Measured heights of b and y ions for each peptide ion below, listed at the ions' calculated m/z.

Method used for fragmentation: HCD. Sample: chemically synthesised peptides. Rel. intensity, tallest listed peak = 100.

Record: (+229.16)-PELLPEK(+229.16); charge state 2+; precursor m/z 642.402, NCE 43
327.223	2	b1
376.276	56	y1
456.266	100	b2
479.295	1	y6 2+
505.318	7	y2
569.350	74	b3
602.371	94	y3
682.434	32	b4
715.455	13	y4
828.539	5	y5
908.529	2	b6

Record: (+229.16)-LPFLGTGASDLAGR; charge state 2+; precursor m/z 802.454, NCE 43
175.119	37	y1
232.140	11	y2
303.178	12	y3
343.254	100	b1
416.262	99	y4
424.217	1	y9 2+
440.307	7	b2
531.289	5	y5
587.375	14	b3
618.321	4	y6
689.358	2	y7
700.460	5	b4
746.379	6	y8
757.481	3	b5
847.427	5	y9
904.448	12	y10
915.550	2	b7
1017.532	6	y11
1164.601	3	y12
1188.646	2	b10
1261.654	17	y13

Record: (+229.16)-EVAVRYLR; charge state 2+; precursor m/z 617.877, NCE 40
175.119	100	y1
288.203	8	y2
359.213	63	b1
389.240	4	y6 2+
392.748	26	b5 2+
438.774	7	y7 2+
451.266	17	y3
458.281	29	b2
474.279	9	b6 2+
529.318	61	b3
607.367	5	y4
628.387	31	b4
784.488	6	b5
947.551	9	b6

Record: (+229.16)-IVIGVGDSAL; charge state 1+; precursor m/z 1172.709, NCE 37
343.254	98	b1
442.323	100	b2
555.407	31	b3
612.428	45	b4
711.497	9	b5
768.518	3	b6
883.545	10	b7
970.577	3	b8
1041.614	1	b9

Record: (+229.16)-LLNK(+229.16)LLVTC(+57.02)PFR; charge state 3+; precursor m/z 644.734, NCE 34
175.119	85	y1
343.254	89	b1
419.240	13	y3
456.338	20	b2
464.323	47	b4 2+
520.865	80	b5 2+
570.381	8	b3
577.407	100	b6 2+
579.271	6	y4
626.941	90	b7 2+
677.465	52	b8 2+
680.318	28	y5
681.910	10	y9 2+
738.932	37	y10 2+
757.481	58	b9 2+
779.387	23	y6
795.474	59	y11 2+
879.541	40	b11 2+
892.471	26	y7
1005.555	9	y8

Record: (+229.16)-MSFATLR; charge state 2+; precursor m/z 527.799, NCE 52
175.119	100	y1
288.203	9	y2
361.211	36	b1
389.251	3	y3
448.243	69	b2
460.288	4	y4
595.311	44	b3
607.356	3	y5
666.348	19	b4
694.388	3	y6
767.396	1	b5

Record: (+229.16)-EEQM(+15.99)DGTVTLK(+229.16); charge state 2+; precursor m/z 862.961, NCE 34
359.213	48	b1
376.276	94	y1
488.255	56	b2
489.360	44	y2
590.407	62	y3
616.314	38	b3
689.476	26	y4
763.349	6	b4
790.524	9	y5
847.545	100	y6
878.376	27	b5
935.398	3	b6
962.572	20	y7
1036.445	5	b7
1109.607	3	y8
1135.514	5	b8
1236.562	3	b9
1237.666	3	y9
1349.646	3	b10

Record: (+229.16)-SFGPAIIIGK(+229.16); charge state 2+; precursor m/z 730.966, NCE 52
317.202	100	b1
376.276	15	y1
433.297	33	y2
464.271	35	b2
521.292	51	b3
546.381	16	y3
618.345	10	b4
659.465	6	y4
689.382	44	b5
802.466	10	b6
915.550	1	b7

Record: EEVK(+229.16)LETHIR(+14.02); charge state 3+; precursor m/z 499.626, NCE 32
189.135	65	y1
220.142	10	y3 2+
259.092	48	b2
270.666	17	y4 2+
302.219	23	y2
358.213	7	b4 2+
391.730	6	y6 2+
439.278	30	y3
540.325	100	y4
570.359	94	y7 2+
619.893	54	y8 2+
669.368	79	y5
684.414	9	y9 2+
715.419	16	b4
782.452	43	y6

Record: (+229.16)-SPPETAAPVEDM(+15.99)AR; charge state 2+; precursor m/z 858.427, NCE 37
175.119	21	y1
246.156	10	y2
317.202	100	b1
393.191	16	y3
414.255	4	b2
417.195	1	y7 2+
508.218	5	y4
637.261	1	y5
640.350	13	b4
651.803	3	y12 2+
700.330	29	y13 2+
741.398	12	b5
812.435	19	b6
833.382	15	y7
883.472	34	b7
904.419	5	y8
975.456	4	y9
1076.504	5	y10
1079.593	4	b9
1205.547	2	y11
1208.636	4	b10
1302.599	5	y12
1323.663	8	b11
1399.652	8	y13

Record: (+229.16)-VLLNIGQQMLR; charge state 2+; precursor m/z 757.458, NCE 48
175.119	63	y1
288.203	12	y2
329.239	100	b1
419.243	8	y3
442.323	74	b2
547.302	5	y4
555.407	40	b3
669.450	66	b4
675.361	3	y5
732.382	8	y6
782.534	8	b5
839.555	11	b6
845.466	5	y7
959.509	6	y8
967.614	4	b7
1072.593	5	y9
1185.677	6	y10

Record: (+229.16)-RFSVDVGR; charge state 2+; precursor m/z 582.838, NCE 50
175.119	100	y1
232.140	12	y2
331.209	86	y3
386.271	15	b1
417.737	21	b5 2+
446.236	5	y4
533.340	3	b2
545.304	3	y5
620.372	5	b3
632.336	4	y6
719.440	6	b4
779.405	5	y7
834.467	13	b5

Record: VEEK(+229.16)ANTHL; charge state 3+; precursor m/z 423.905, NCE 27
229.118	28	b2
269.161	15	y2
358.161	2	b3
358.213	4	b4 2+
370.208	5	y3
456.777	19	y6 2+
484.251	6	y4
521.298	100	y7 2+
555.289	14	y5
585.819	76	y8 2+